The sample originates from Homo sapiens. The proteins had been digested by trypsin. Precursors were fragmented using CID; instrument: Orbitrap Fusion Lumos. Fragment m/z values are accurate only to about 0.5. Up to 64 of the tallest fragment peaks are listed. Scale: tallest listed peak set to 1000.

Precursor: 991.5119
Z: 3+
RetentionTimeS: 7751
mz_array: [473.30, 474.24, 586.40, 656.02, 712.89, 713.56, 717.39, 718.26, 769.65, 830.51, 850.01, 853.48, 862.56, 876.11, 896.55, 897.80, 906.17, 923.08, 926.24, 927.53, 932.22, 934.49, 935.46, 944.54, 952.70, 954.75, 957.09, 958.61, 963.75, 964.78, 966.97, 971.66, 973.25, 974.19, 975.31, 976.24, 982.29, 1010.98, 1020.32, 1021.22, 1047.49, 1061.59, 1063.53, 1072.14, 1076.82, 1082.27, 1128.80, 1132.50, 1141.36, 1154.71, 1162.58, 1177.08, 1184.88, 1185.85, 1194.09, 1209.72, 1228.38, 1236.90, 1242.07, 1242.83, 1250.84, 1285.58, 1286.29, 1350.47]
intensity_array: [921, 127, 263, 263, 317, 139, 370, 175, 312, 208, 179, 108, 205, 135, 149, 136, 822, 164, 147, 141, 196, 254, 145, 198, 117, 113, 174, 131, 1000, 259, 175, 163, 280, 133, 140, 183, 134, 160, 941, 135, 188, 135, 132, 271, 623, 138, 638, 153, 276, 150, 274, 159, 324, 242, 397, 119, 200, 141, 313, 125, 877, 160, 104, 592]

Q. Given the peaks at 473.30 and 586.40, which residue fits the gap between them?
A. A difference of 113.10 is observed; it matches leucine or isoleucine (L/I), residue mass 113.08.

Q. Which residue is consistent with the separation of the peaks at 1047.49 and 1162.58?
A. The gap amounts to 115.09; the matching residue is aspartate (D) at residue mass 115.03.

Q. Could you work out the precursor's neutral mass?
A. 2971.514 Da, obtained as 3 × (m/z − 1.00728).

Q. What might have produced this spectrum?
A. IC(cam)EDSSELLDSDALNRPLNIMIPK(tmt) [0.99]

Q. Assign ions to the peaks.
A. 473.30 -> y2; 586.40 -> y3; 717.39 -> y4; 830.51 -> y5; 944.54 -> y6; 1154.71 -> y8; 656.02 -> y9++; 712.89 -> y10++; 769.65 -> y11++; 862.56 -> y13++; 906.17 -> y14++; 963.75 -> y15++; 1020.32 -> y16++; 1076.82 -> y17++; 1141.36 -> y18++; 1184.88 -> y19++; 1228.38 -> y20++; 1285.58 -> y21++; 1350.47 -> y22++; 934.49 -> b8; 1047.49 -> b9; 1162.58 -> b10; 958.61 -> b17++; 1072.14 -> b19++; 1128.80 -> b20++; 1194.09 -> b21++; 1250.84 -> b22++; 927.53 -> y6-NH3; 474.24 -> y2 isotope; 935.46 -> b8 isotope